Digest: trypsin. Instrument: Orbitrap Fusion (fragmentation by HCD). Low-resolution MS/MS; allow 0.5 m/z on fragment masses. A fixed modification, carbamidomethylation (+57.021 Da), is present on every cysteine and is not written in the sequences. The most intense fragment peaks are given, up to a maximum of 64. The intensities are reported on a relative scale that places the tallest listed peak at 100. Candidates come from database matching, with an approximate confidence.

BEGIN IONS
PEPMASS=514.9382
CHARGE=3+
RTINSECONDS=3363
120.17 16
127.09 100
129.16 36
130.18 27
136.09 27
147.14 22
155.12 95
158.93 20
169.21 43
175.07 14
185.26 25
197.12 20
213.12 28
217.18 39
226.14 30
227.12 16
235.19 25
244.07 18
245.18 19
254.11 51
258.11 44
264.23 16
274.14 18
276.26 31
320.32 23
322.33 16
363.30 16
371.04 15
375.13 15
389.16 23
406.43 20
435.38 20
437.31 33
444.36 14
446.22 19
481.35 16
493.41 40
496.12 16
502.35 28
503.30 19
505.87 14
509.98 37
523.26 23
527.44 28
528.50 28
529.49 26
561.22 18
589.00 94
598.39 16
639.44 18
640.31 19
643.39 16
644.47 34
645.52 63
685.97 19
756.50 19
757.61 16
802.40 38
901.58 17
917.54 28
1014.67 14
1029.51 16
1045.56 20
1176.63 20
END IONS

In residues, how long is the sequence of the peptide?
The peptide has 13 residues.

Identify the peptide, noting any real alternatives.
1) GPVLMQDYHLIEK 0.99

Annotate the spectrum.
147.14: y(1)
276.26: y(2)
389.16: y(3)
502.35: y(4)
639.44: y(5)
320.32: y(5) 2+
802.40: y(6)
917.54: y(7)
1045.56: y(8)
523.26: y(8) 2+
1176.63: y(9)
589.00: y(9) 2+
645.52: y(10) 2+
496.12: y(12) 3+
155.12: b(2)
254.11: b(3)
129.16: y(1)-H2O
127.09: a(2)
226.14: a(3)
136.09: Imm-Y

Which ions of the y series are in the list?
y1, y2, y3, y4, y5, y6, y7, y8, y9, y10 and y12.

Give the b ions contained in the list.
b2 and b3.

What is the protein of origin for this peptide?
catalase (BK022_03485, A0A1S1P8Z5), residues 29 to 41; the same sequence is also encoded elsewhere (other genes: 1).

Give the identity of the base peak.
The ion a(2) gives the peak at m/z 127.09; it corresponds to the first 2 residues (GP), charge 1+, minus CO.